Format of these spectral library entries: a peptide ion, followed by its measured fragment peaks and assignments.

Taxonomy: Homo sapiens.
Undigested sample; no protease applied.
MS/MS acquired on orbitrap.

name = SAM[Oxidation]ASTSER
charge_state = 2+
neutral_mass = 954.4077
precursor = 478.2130
peak_mz,I,ion
70.066,2,
74.061,8,immonium T
87.056,2,
110.072,4,
120.048,10,
127.087,3,
129.103,1,
131.082,38,a_2
138.055,4,
148.043,5,
155.082,5,
158.092,3,y_1-NH3
159.076,26,b_2
175.119,15,y_1
189.087,2,internal-ST
191.085,14,internal-AM[Oxidation]-CO
201.123,1,
202.053,3,
217.131,3,
219.080,18,internal-AM[Oxidation]
224.103,3,
242.114,5,b_3-CH4SO
288.103,4,b_3-H2O
290.116,1,internal-AM[Oxidation]A
304.162,2,y_2
306.112,18,b_3
313.152,2,b_4-CH4SO
318.112,2,
326.637,2,
330.648,4,
335.644,3,
357.658,2,
370.209,2,
374.168,1,y_3-NH3
377.148,2,b_4
390.668,4,y_7-NH3 2+
391.198,8,y_3
434.694,2,y_8 2+
435.218,1,
469.221,1,
492.242,23,y_4
495.837,2,
543.254,2,
561.261,5,y_5-H2O
562.253,1,y_5-NH3
579.275,73,y_5
632.306,5,y_6-H2O
633.292,2,
650.311,100,y_6
660.295,10,
697.315,2,
706.323,3,
707.339,2,
715.334,7,
716.323,1,
733.349,81,y_7-CH4SO
739.400,1,
761.326,4,
779.326,11,
797.349,48,y_7
804.385,8,y_8-CH4SO
818.395,1,
873.410,8,
891.417,41,
$$$$
Posterior probability: 0.99

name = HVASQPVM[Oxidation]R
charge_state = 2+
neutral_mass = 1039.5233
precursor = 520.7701
peak_mz,I,ion
72.081,2,immonium V
110.072,47,immonium H
138.067,7,
164.118,5,
175.120,6,y_1
192.113,2,
201.124,4,
209.140,70,a_2
217.389,2,
237.135,53,b_2
290.162,10,b_3-H2O
299.061,3,
301.060,2,
308.172,4,b_3
333.104,1,
437.252,2,
454.277,6,y_4-CH4SO
479.765,2,
501.250,1,y_4-NH3
505.254,2,b_5-H2O
518.277,7,y_4
523.264,3,b_5
599.117,4,
646.337,1,y_5
669.369,12,y_6-CH4SO
691.392,2,
697.371,2,
713.378,2,
733.367,9,y_6
740.406,100,y_7-CH4SO
794.429,11,
804.401,54,y_7
811.449,21,
839.473,29,y_8-CH4SO
903.471,14,y_8
910.521,8,
976.533,47,
1021.555,10,
1022.546,4,
1040.546,52,
$$$$
Posterior probability: 0.99

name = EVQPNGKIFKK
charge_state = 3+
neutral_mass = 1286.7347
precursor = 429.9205
peak_mz,I,ion
101.071,41,immonium Q
101.108,1,immonium K
102.056,5,a_1
104.071,2,
110.072,2,
115.087,2,
120.081,2,immonium F
129.067,3,
129.103,42,y_1-H2O
130.087,12,y_1-NH3
136.076,2,
138.092,3,
147.113,18,y_1
155.118,2,
156.102,2,
167.082,2,
173.093,1,
173.129,10,
175.120,5,
181.098,2,
183.113,60,
185.093,2,
186.125,2,internal-GK
201.124,38,a_2
208.109,3,
209.093,2,
211.108,21,b_2-H2O
212.103,5,internal-PN
218.839,1,
228.135,6,internal-VQ
229.118,4,b_2
257.197,2,y_2-H2O
275.208,6,y_2
276.172,6,internal-FK
283.140,3,
300.167,2,internal-NGK
306.159,1,
311.172,1,
323.136,2,
339.167,12,b_3-H2O
359.028,2,
380.198,3,
394.205,5,
402.245,1,
412.215,5,
413.253,4,internal-NGKI
418.267,1,
422.277,8,y_3
443.221,3,
466.792,8,
491.229,2,
492.293,2,
493.284,2,
508.259,3,
510.304,5,internal-PNGKI
512.308,2,
512.810,5,
521.315,14,
535.360,7,y_4
560.322,3,
603.330,3,
621.339,6,
643.336,2,
657.375,4,internal-PNGKIF
688.258,1,
688.416,3,
719.052,4,
720.476,15,y_6
730.363,6,
767.435,1,
768.413,6,
785.464,12,
789.305,2,
793.438,5,
799.490,1,
803.481,4,
811.453,26,
817.496,6,y_7-NH3
834.524,30,y_7
845.495,5,
895.521,13,
896.511,10,
913.549,23,
914.518,3,
931.573,100,y_8
1023.614,3,
1025.586,9,
1041.615,10,
1042.611,75,y_9-NH3
1059.533,6,
1089.540,10,
$$$$
Posterior probability: 0.99